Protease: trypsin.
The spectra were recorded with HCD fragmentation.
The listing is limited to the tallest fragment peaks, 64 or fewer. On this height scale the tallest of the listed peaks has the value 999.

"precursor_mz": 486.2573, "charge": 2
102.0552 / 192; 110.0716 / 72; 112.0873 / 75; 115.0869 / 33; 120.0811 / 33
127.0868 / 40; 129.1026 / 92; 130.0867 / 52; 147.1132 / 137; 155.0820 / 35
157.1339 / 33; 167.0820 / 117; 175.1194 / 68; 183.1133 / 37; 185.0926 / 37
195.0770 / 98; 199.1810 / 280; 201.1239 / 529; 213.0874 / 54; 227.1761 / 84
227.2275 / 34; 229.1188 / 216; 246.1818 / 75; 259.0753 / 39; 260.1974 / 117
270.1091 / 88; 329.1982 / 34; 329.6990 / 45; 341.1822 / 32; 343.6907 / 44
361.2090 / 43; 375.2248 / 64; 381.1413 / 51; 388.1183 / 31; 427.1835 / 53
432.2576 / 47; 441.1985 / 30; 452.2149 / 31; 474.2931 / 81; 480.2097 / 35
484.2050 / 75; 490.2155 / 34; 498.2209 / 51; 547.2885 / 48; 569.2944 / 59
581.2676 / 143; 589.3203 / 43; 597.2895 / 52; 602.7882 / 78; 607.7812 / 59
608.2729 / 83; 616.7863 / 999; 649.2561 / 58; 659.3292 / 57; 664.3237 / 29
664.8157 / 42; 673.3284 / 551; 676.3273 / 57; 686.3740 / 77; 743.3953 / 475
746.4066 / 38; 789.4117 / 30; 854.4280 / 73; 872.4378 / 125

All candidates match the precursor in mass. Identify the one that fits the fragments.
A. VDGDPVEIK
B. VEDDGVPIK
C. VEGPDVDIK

Answer: C (VEGPDVDIK). Matched ions (b and y): 4 for A, 5 for B and 12 for C.

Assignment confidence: confident
Peak assignments: 102.0552 = immonium E, 129.1026 = y(1)-H2O, 130.0867 = y(1)-NH3, 147.1132 = y(1), 201.1239 = a(2), 229.1188 = b(2), 260.1974 = y(2), 270.1091 = GPD internal, 343.6907 = y(6)++, 375.2248 = y(3), 427.1835 = PDVD internal, 474.2931 = y(4), 480.2097 = b(5)-H2O, 498.2209 = b(5), 569.2944 = a(6), 589.3203 = y(5), 597.2895 = b(6), 686.3740 = y(6), 743.3953 = y(7), 854.4280 = y(8)-H2O, 872.4378 = y(8)
Probably mixed in: EM[+15.9949]EMELEDERK, 3+, precursor 485.54. Ions: 432.2576 = y(3), 547.2885 = y(4), 676.3273 = y(5), 789.4117 = y(6)